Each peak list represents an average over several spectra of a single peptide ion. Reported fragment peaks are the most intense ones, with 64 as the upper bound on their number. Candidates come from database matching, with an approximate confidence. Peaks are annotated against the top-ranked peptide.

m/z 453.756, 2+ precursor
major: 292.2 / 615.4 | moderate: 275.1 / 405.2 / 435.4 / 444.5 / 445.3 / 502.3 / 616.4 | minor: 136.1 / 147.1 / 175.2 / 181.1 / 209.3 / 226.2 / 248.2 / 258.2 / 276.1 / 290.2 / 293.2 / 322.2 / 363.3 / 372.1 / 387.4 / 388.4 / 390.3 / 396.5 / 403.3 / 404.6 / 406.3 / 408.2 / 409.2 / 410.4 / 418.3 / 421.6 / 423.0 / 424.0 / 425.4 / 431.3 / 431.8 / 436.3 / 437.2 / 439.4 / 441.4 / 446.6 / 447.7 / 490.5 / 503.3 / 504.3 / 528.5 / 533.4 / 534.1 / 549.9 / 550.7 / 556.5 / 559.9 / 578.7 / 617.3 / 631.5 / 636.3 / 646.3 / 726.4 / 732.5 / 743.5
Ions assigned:
275.1	b2-NH3
290.2	y2
292.2	b2
403.3	y3
405.2	b3
406.3	b3 M+1
444.5	prec-H2O++
502.3	y4
503.3	y4 M+1
504.3	b4
615.4	y5
616.4	y5 M+1
726.4	y6-NH3
Best match: YQIVLDR
Estimated confidence: near certain, 99%
Alternatives: n/a
Modified residues: none | Molecular formula: C41H67N11O12 | Share of listed intensity explained: 63% | Bonds covered: 4 of 6 | Protein match: Casein kinase II subunit alpha (cka1, P40231) | Protein positions: 265-271 | Species: Schizosaccharomyces pombe

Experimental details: Source species: Schizosaccharomyces pombe. MS/MS fragmentation: CID. The fragment scans are low resolution (about ±0.5 m/z).